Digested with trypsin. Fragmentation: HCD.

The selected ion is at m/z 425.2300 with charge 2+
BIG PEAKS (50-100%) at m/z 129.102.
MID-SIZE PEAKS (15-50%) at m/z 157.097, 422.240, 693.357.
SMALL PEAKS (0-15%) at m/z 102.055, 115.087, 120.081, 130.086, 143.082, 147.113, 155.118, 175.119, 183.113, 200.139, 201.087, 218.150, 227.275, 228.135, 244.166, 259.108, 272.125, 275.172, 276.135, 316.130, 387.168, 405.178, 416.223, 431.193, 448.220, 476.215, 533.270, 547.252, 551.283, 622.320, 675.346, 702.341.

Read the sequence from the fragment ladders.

In neutral form, the 2+ precursor at m/z 425.2300 has a mass of 848.445 Da.

y ions in order from the C-terminus, measured from water plus a proton (19.018):
y1 147.113: +128.095 = K
y2 218.150: +71.037 = A
y3 275.172: +57.022 = G
y4 422.240: +147.068 = F
y5 551.283: +129.043 = E
y6 622.320: +71.037 = A
y7 693.357: +71.037 = A
Gap from the last y ion to MH+: 156.10 = a mass that would fit R, or G + V

The b-ion series, read from the N-terminus, with a start of 1.007 (one proton):
b? 157.097: +156.090 = a mass that would fit R, or G + V
b? 228.135: +71.038 = A

What the steps support is <156.090>AAEFGAK; they leave the rest open.

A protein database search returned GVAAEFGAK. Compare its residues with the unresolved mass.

156.090: GV, 156.090 by calculation
Total: 848.439 Da calculated, 848.445 Da from the precursor.

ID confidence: 0.90
Assigned peaks: 102.06 (E immonium); 115.09 (int. AA-CO); 120.08 (F immonium); 129.10 (a2+); 130.09 (y1-NH3+); 143.08 (int. AA); 147.11 (y1+); 157.10 (b2+); 200.14 (a3+); 201.09 (int. AE); 218.15 (y2+); 228.14 (b3+); 272.13 (int. AAE); 275.17 (y3+); 276.14 (int. FGA); 405.18 (int. AEFG); 416.22 (precursor-H2O++); 422.24 (y4+); 533.27 (y5-H2O+); 551.28 (y5+); 622.32 (y6+); 675.35 (y7-H2O+); 693.36 (y7+)